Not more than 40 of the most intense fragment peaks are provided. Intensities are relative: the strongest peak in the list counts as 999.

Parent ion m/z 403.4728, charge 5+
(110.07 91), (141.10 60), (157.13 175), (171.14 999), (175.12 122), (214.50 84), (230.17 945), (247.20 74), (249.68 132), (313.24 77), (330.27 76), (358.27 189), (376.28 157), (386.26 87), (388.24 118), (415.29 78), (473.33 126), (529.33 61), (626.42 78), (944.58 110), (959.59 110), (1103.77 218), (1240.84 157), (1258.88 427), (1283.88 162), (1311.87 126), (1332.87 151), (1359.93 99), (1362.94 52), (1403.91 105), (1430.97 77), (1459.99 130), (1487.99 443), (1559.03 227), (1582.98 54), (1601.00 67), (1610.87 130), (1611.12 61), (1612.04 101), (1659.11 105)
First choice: [+229.1629]-KPAGATPK[+229.1629]K[+229.1629]AK[+229.1629] (probable, 85%)
Mass error: -0.3 ppm | Backbone bonds with an ion: 7 of 10 | Source protein: Histone H1.5 (H1-5, P16401) | Neutral mass: 2012.328 Da
Peak labels: 230.17 -> tag ion | 1487.99 -> y8 | 1258.88 -> y5 | 1559.03 -> y9 | 358.27 -> b1 | 376.28 -> y1 | 1359.93 -> y6 | 1430.97 -> y7 | 330.27 -> a1

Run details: Sample source (organism): Homo sapiens. Sample details: strain: iPSC line with NKX2-1 GFP and SFTPC tdTomato reporters; material: iPSC-derived alveolar epithelial type 2 cells; genotype: doxycycline-inducible KRAS G12D in AAVS1; extract: phosphopeptide enrichment; tmt mix: doxycycline vs vehicle. For digestion, trypsin was used. What were the spectra measured on? Q Exactive HF-X. Peaks come from MaxQuant's processed lists, in which most multiply charged fragments are given as 1+.